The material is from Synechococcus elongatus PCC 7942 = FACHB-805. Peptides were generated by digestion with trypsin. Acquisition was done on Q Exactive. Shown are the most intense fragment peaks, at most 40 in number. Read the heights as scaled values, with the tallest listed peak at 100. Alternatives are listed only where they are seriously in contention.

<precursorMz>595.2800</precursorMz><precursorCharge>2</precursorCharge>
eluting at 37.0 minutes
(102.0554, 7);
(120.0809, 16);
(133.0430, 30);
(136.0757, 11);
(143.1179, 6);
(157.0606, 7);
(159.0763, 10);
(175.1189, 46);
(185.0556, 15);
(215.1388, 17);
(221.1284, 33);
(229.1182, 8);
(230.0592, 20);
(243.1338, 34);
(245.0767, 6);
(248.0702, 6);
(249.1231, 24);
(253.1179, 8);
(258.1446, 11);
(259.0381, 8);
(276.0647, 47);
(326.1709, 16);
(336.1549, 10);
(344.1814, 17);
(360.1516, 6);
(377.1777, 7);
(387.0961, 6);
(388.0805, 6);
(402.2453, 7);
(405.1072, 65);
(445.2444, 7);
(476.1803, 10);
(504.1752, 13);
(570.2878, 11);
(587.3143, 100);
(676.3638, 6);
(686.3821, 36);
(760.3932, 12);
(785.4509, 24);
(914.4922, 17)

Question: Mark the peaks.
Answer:
y1 +R	175.1189
y3 +SD	377.1777
y5 +PL	587.3143
y6 +V	686.3821
y7 +V	785.4509
y8 +E	914.4922
b2 +C(cam)D	276.0647
b3 +E	405.1072
b4 +V	504.1752
y3-NH3	360.1516
y5-NH3	570.2878
b3-H2O	387.0961
a1	133.0430
a2	248.0702
a4	476.1803
int. EV	229.1182
int. DE	245.0767
Imm-E	102.0554

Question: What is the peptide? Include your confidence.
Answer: C(cam)DEVVPLSDR [secure, 99%]

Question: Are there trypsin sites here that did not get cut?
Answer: Count: 0.

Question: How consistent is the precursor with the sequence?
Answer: Using the theoretical m/z of 595.2795, one obtains an error of +0.8 ppm.